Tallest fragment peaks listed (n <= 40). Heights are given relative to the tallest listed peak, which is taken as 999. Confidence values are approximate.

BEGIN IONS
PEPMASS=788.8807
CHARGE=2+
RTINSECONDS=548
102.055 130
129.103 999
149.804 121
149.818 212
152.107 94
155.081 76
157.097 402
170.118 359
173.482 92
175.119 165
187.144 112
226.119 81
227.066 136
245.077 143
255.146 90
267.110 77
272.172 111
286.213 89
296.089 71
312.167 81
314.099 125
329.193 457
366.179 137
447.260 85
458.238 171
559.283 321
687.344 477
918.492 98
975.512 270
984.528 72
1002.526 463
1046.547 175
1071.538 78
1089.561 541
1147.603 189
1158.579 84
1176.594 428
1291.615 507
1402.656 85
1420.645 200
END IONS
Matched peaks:
175.119: y1
272.172: y2
329.193: y3
458.238: y4
559.283: y5
687.344: y6
1002.526: y8
1089.561: y9
1176.594: y10
1291.615: y11
1420.645: y12
157.097: b2
1402.656: b13
255.146: y2-NH3
312.167: y3-NH3
1071.538: y9-H2O
1158.579: y10-H2O
129.103: a2
155.081: int. GP
227.066: int. ED-H2O
245.077: int. ED
102.055: imm E
Best candidate: GVEDSSK(hib)TQTEGPR (fairly confident)
Monoisotopic mass: 1575.7376 Da; Precursor mass error: +5.8 ppm; Share of listed intensity explained: 71%; Source protein: Proline-rich transmembrane protein 2 (Prrt2, E9PUL5); Organism: Mus musculus; Neutral mass: 1575.747 Da; Residues the ladder does not order: G1-V2, K7-T8

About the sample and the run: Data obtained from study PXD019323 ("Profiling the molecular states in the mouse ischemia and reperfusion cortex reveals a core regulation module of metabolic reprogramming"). Species of origin: Mus musculus. The study examines how lactate accumulating during the ischemia stage of ischemic stroke affects brain injury through protein lysine lactylation. Label-free proteome and lactylproteome profiling compared mouse ischemic cortex from sham mice, mice after 6 h ischemia, and mice after 1.5 h ischemia plus 24 h reperfusion, with three replicates per group. Enzyme: trypsin. Acquisition details: instrument Q Exactive Plus, fragmentation HCD.